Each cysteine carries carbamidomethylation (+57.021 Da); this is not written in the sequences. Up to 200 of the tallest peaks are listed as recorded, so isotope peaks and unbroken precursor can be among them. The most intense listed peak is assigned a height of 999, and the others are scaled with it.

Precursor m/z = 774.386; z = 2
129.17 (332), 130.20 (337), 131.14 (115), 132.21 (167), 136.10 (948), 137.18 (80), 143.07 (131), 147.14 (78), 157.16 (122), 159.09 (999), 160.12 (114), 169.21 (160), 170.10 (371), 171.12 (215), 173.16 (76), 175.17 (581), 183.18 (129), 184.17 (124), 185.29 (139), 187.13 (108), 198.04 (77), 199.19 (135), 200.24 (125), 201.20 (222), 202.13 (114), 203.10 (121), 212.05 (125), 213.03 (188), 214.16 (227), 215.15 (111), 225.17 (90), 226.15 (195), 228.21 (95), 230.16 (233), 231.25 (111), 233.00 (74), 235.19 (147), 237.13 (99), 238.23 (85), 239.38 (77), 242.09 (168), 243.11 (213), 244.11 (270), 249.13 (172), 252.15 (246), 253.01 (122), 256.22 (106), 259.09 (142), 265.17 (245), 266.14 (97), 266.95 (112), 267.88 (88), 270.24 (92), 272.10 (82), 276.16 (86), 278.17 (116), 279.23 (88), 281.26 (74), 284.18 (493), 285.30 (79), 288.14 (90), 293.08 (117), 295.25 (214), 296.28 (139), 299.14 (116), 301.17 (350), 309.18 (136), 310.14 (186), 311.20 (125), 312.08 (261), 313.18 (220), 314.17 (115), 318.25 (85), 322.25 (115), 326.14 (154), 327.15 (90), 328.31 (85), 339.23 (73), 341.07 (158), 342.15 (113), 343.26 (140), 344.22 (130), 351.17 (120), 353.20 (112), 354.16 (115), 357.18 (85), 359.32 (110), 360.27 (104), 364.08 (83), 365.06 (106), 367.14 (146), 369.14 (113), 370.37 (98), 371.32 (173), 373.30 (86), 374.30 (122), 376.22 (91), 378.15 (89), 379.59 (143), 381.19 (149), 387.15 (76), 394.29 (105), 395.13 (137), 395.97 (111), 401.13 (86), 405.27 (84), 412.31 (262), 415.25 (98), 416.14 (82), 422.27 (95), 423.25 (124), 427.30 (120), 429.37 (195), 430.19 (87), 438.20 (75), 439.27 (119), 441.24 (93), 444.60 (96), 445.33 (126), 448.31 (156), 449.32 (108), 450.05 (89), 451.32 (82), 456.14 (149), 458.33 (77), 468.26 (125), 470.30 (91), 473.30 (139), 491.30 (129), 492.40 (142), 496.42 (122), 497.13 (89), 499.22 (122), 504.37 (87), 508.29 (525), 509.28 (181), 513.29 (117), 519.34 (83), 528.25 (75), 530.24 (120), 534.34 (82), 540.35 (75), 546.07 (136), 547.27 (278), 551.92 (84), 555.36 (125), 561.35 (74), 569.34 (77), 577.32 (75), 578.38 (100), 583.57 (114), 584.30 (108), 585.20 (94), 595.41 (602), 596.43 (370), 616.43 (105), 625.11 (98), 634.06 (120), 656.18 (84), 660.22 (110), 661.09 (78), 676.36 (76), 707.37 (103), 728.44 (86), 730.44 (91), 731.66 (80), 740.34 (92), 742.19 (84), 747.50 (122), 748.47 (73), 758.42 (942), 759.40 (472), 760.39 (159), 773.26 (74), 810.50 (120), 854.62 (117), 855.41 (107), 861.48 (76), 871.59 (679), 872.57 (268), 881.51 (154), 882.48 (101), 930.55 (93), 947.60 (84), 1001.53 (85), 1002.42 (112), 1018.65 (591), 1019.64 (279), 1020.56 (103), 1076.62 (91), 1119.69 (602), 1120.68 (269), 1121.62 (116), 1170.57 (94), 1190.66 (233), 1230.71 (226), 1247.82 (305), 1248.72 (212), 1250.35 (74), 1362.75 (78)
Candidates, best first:
- WNQTFIYSPVHR 90%
PTMs: none | Elemental formula: C73H102N20O18 | Bonds covered: 8 of 11 | Source protein: Regulating synaptic membrane exocytosis protein 2 (Rims2, Q9JIS1) | Protein's organism: Rattus norvegicus | Order not shown by the fragments: W1-N2, P9-H11
Fragment annotation: immonium Y = 136.10, y6 = 758.42, y7 = 871.59, y9 = 1119.69, y5 = 595.41, y8 = 1018.65, y1 = 175.17, y4 = 508.29, b2-NH3 = 284.18, y6 isotope = 759.40, b2 = 301.17, y10 = 1247.82, y8 isotope = 1019.64, y9 isotope = 1120.68, y7 isotope = 872.57, b3-NH3 = 412.31, y2-NH3 = 295.25, y10 isotope = 1248.72, y4 isotope = 509.28, y4-NH3 = 491.30, y1-H2O = 157.16, b4 = 530.24, b4-NH3 = 513.29, y3-NH3 = 394.29, y5-NH3 = 578.38, y5-H2O = 577.32

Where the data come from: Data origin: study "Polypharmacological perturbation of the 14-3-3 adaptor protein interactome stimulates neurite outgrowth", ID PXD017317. The sample under study is from Rattus norvegicus. The digesting enzyme was trypsin. The instrument was Orbitrap Fusion. Expect fragment mass errors of up to 0.5 m/z.